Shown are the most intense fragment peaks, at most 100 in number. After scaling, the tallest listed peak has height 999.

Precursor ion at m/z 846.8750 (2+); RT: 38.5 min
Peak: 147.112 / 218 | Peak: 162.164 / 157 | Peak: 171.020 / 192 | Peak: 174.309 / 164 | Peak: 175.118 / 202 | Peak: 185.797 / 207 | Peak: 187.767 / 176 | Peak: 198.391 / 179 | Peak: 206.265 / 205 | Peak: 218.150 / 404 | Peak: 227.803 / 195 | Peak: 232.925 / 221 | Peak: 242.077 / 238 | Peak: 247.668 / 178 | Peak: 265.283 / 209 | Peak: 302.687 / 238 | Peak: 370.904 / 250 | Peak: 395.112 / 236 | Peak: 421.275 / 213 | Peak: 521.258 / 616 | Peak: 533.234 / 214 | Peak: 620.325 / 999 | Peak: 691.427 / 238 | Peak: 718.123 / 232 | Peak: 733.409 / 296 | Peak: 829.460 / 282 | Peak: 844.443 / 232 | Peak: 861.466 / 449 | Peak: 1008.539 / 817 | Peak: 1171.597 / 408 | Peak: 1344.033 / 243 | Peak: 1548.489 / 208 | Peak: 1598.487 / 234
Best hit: DSGDM[Oxidation]YFQIVTSDAK
Chance of being right: 99%
PTMs: oxidation on M5
Formula: C72H109N17O28S
Precursor mass error: +0.3 ppm
Protein match: Hypothetical lipoprotein (Fjoh_3698, A5FDJ8)
Position in protein: 90-104
Organism: Flavobacterium johnsoniae
Measured neutral mass: 1691.735 Da
Order taken from the database: D1-M5, T11-D13
Peak assignments:
147.112 y1
218.150 y2
242.077 b3-H2O
521.258 y5
620.325 y6
733.409 y7
844.443 y8-NH3
861.466 y8
1008.539 y9
1171.597 y10

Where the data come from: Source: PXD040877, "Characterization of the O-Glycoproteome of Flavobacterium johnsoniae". This one is from Flavobacterium johnsoniae UW101. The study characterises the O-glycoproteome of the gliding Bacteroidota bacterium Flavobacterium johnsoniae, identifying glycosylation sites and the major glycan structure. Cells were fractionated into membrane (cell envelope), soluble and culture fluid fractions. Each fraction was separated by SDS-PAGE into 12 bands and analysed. Recorded for this sample: strain: UW101; extract: SDS-PAGE gel bands, trypsin digest. The proteins underwent trypsin digestion. Measured on Orbitrap Fusion Lumos.